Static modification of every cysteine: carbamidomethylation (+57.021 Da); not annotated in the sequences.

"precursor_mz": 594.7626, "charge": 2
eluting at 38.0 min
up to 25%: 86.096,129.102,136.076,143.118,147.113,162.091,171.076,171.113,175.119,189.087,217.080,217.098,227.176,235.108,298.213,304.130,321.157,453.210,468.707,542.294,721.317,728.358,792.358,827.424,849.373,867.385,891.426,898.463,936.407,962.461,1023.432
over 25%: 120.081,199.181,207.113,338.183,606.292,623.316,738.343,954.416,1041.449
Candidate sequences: {"FSSEDGIDYR": 0.99}
Modified residues: none | Elemental formula: C51H73N13O20 | Explained intensity: 76% | Bond coverage: 8 of 9 | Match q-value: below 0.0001 | Protein: Translocation and assembly module TamB C-terminal domain-containing protein (KIW84_060839, A0A9D4W2I9) | Location: 237-246 | Residues the ladder does not order: G6-I7
Assigned peaks: imm(L/I) (86.096), imm(F) (120.081), imm(Y) (136.076), internal-GI-CO (143.118), internal-GI (171.113), y1 (175.119), a2 (207.113), b2-H2O (217.098), b2 (235.108), b3-H2O (304.130), y2-NH3 (321.157), y2 (338.183), y3 (453.210), y8-H2O²⁺ (468.707), y5-NH3 (606.292), y5 (623.316), y6-NH3 (721.317), y6 (738.343), y7-H2O (849.373), y7 (867.385), y8-H2O (936.407), y8 (954.416), y9-H2O (1023.432), y9 (1041.449)
Likely interfering peptide: LLAVADPSQM(ox)K (2+), giving y1 (147.113), b2 (227.176), b3 (298.213), y7 (792.358), y8 (891.426), y9 (962.461)

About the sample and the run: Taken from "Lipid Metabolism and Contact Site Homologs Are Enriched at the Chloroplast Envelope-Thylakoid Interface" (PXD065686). This one is from Lathyrus oleraceus. The proteins were cleaved with trypsin. MS used: Orbitrap Eclipse.